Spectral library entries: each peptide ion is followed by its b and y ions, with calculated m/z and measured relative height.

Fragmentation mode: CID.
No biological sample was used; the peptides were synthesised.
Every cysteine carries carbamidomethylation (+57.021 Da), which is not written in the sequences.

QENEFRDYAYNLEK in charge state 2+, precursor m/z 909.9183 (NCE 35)
<pre>
389.239, 29 y(3)
503.282, 57 y(4)
659.825, 43 y(10)++
666.346, 57 y(5)
715.802, 29 b(11)++
737.383, 43 y(6)
772.344, 29 b(12)++
781.368, 100 y(12)++
804.363, 29 b(6)
836.866, 71 b(13)++
845.889, 29 y(13)++
919.390, 71 b(7)
1015.473, 29 y(8)
1082.454, 43 b(8)
1153.491, 71 b(9)
1316.554, 86 b(10)
1318.643, 43 y(10)
1430.597, 43 b(11)
1543.681, 71 b(12)
1672.724, 57 b(13)
</pre>

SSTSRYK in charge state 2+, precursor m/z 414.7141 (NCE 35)
<pre>
147.113, 42 y(1)
175.071, 53 b(2)
276.119, 2 b(3)
277.158, 4 y(4)++
310.176, 78 y(2)
327.682, 78 y(5)++
371.198, 29 y(6)++
466.277, 9 y(3)
519.252, 11 b(5)
553.309, 82 y(4)
654.357, 100 y(5)
682.315, 22 b(6)
741.389, 7 y(6)
</pre>

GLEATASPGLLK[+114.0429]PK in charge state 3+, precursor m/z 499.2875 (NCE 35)
<pre>
171.113, 17 b(2)
243.655, 2 y(3)++
244.166, 14 y(2)
300.155, 9 b(3)
356.739, 2 y(5)++
371.193, 7 b(4)
385.250, 3 y(6)++
433.777, 23 y(7)++
472.240, 7 b(5)
477.293, 12 y(8)++
486.303, 14 y(3)
512.811, 13 y(9)++
543.277, 4 b(6)
563.335, 24 y(10)++
599.388, 83 y(4)
626.848, 8 b(12)++
630.309, 2 b(7)
663.375, 100 y(12)++
769.493, 1 y(6)
784.384, 2 b(9)
866.546, 3 y(7)
897.468, 2 b(10)
953.578, 1 y(8)
</pre>

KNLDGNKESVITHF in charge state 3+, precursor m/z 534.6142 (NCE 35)
<pre>
166.086, 6 y(1)
243.145, 3 b(2)
303.145, 18 y(2)
308.676, 2 y(5)++
352.192, 3 y(6)++
356.229, 6 b(3)
385.711, 1 b(7)++
404.193, 28 y(3)
416.714, 2 y(7)++
450.233, 37 b(8)++
471.256, 37 b(4)
480.761, 6 y(8)++
493.749, 9 b(9)++
517.277, 53 y(4)
543.283, 8 b(10)++
566.293, 32 y(10)++
599.825, 5 b(11)++
616.345, 21 y(5)
623.807, 24 y(11)++
642.321, 15 b(6)
650.349, 13 b(12)++
680.349, 20 y(12)++
703.377, 67 y(6)
718.878, 68 b(13)++
737.370, 100 y(13)++
770.416, 24 b(7)
832.420, 29 y(7)
899.458, 2 b(8)
960.515, 1 y(8)
1131.579, 1 y(10)
</pre>

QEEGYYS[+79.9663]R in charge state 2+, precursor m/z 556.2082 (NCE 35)
<pre>
175.119, 9 y(1)
258.108, 15 b(2)
342.117, 28 y(2)
363.136, 3 y(5)++
387.151, 8 b(3)
427.658, 42 y(6)++
444.173, 5 b(4)
492.179, 10 y(7)++
505.181, 100 y(3)
607.236, 6 b(5)
668.244, 16 y(4)
725.265, 42 y(5)
770.299, 7 b(6)
854.308, 9 y(6)
937.298, 2 b(7)
983.351, 2 y(7)
</pre>

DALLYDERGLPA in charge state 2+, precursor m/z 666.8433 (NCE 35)
<pre>
187.071, 3 b(2)
300.155, 4 b(3)
413.239, 3 b(4)
460.727, 1 y(8)++
513.314, 2 y(5)
517.269, 7 y(9)++
573.793, 10 b(10)++
576.303, 3 b(5)
609.330, 3 y(11)++
622.320, 15 b(11)++
642.357, 3 y(6)
691.330, 2 b(6)
757.384, 8 y(7)
920.447, 13 y(8)
976.473, 3 b(8)
1033.495, 4 b(9)
1146.579, 100 b(10)
</pre>

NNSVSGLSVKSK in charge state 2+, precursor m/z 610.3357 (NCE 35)
<pre>
229.093, 21 b(2)
234.145, 7 y(2)
316.125, 12 b(3)
362.240, 9 y(3)
403.243, 2 y(8)++
415.194, 5 b(4)
461.308, 12 y(4)
496.293, 14 y(10)++
502.226, 9 b(5)
537.283, 9 b(11)++
548.340, 23 y(5)
553.314, 23 y(11)++
559.247, 7 b(6)
661.424, 5 y(6)
672.331, 5 b(7)
718.446, 28 y(7)
759.363, 5 b(8)
805.478, 100 y(8)
858.432, 5 b(9)
904.546, 35 y(9)
986.527, 2 b(10)
991.578, 40 y(10)
1073.559, 16 b(11)
</pre>

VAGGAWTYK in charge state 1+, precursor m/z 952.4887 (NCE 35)
<pre>
310.176, 7 y(2)
356.193, 7 b(5)
411.224, 41 y(3)
542.272, 25 b(6)
597.303, 77 y(4)
643.320, 25 b(7)
668.340, 15 y(5)
725.362, 23 y(6)
782.383, 100 y(7)
806.383, 35 b(8)
853.420, 20 y(8)
</pre>

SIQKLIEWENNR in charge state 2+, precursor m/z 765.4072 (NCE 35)
<pre>
289.162, 2 y(2)
329.182, 10 b(3)
403.205, 14 y(3)
457.277, 8 b(4)
532.247, 24 y(4)
537.272, 1 y(8)++
570.361, 41 b(5)
601.320, 21 y(9)++
665.349, 19 y(10)++
683.445, 31 b(6)
718.327, 70 y(5)
721.891, 4 y(11)++
812.488, 23 b(7)
847.369, 73 y(6)
960.453, 100 y(7)
998.567, 9 b(8)
1073.537, 67 y(8)
1127.609, 8 b(9)
1201.632, 18 y(9)
1241.652, 2 b(10)
1329.691, 3 y(10)
1355.695, 2 b(11)
</pre>

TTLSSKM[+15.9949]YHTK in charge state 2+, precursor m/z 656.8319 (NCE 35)
<pre>
203.103, 5 b(2)
248.160, 17 y(2)
385.219, 15 y(3)
403.219, 10 b(4)
412.210, 2 y(6)++
455.726, 5 y(7)++
490.251, 8 b(5)
499.242, 28 y(8)++
533.255, 34 b(9)++
548.283, 16 y(4)
555.784, 100 y(9)++
583.779, 83 b(10)++
606.308, 31 y(10)++
618.346, 6 b(6)
695.318, 25 y(5)
765.381, 12 b(7)
823.413, 25 y(6)
910.445, 33 y(7)
928.444, 14 b(8)
997.477, 46 y(8)
1065.503, 42 b(9)
1110.561, 37 y(9)
1166.551, 11 b(10)
</pre>

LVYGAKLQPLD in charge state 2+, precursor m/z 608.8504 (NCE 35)
<pre>
213.160, 11 b(2)
247.129, 2 y(2)
344.182, 67 y(3)
376.223, 5 b(3)
433.245, 3 b(4)
437.263, 3 b(8)++
472.240, 8 y(4)
485.790, 20 b(9)++
502.774, 58 y(9)++
504.282, 12 b(5)
542.332, 71 b(10)++
552.308, 9 y(10)++
585.324, 12 y(5)
632.377, 5 b(6)
713.419, 15 y(6)
745.461, 9 b(7)
784.456, 9 y(7)
841.478, 19 y(8)
873.519, 100 b(8)
970.572, 1 b(9)
1004.541, 55 y(9)
1103.609, 1 y(10)
</pre>

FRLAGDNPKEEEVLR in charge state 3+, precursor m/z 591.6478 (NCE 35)
<pre>
175.119, 2 y(1)
288.203, 4 y(2)
304.177, 4 b(2)
387.698, 11 b(7)++
417.261, 1 b(3)
451.751, 6 y(7)++
488.298, 3 b(4)
500.272, 13 b(9)++
516.314, 12 y(4)
545.319, 2 b(5)
557.299, 10 y(9)++
564.793, 5 b(10)++
629.315, 3 b(11)++
643.323, 3 y(11)++
645.357, 30 y(5)
660.346, 40 b(6)
678.841, 4 y(12)++
693.836, 2 b(12)++
735.383, 8 y(13)++
743.370, 2 b(13)++
774.389, 100 b(7)
799.912, 3 b(14)++
871.442, 2 b(8)
902.494, 7 y(7)
999.537, 6 b(9)
</pre>

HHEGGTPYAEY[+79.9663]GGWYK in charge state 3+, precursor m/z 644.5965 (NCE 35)
<pre>
202.587, 1 b(3)++
248.631, 1 y(3)++
259.609, 3 b(5)++
275.125, 7 b(2)
277.142, 1 y(4)++
310.176, 11 y(2)
358.659, 13 b(7)++
404.168, 4 b(3)
427.168, 8 y(6)++
440.191, 34 b(8)++
461.189, 5 b(4)
475.709, 53 b(9)++
491.689, 21 y(7)++
496.255, 10 y(3)
518.211, 9 b(5)
527.208, 100 y(8)++
540.231, 58 b(10)++
553.277, 14 y(4)
608.739, 27 y(9)++
610.298, 46 y(5)
619.258, 55 b(6)
657.266, 79 y(10)++
661.746, 28 b(11)++
690.256, 13 b(12)++
707.789, 7 y(11)++
716.311, 5 b(7)
718.767, 11 b(13)++
736.300, 6 y(12)++
811.807, 23 b(14)++
829.332, 6 y(14)++
853.328, 57 y(6)
879.374, 46 b(8)
893.338, 40 b(15)++
897.862, 2 y(15)++
950.411, 14 b(9)
982.371, 41 y(7)
1053.408, 32 y(8)
1079.454, 2 b(10)
1216.471, 7 y(9)
1313.524, 2 y(10)
</pre>

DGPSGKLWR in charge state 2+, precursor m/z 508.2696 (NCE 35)
<pre>
175.119, 2 y(1)
361.198, 3 y(2)
373.719, 2 y(6)++
422.245, 17 y(7)++
450.756, 100 y(8)++
474.282, 6 y(3)
602.377, 3 y(4)
655.341, 1 b(7)
659.399, 7 y(5)
746.431, 4 y(6)
841.420, 1 b(8)
</pre>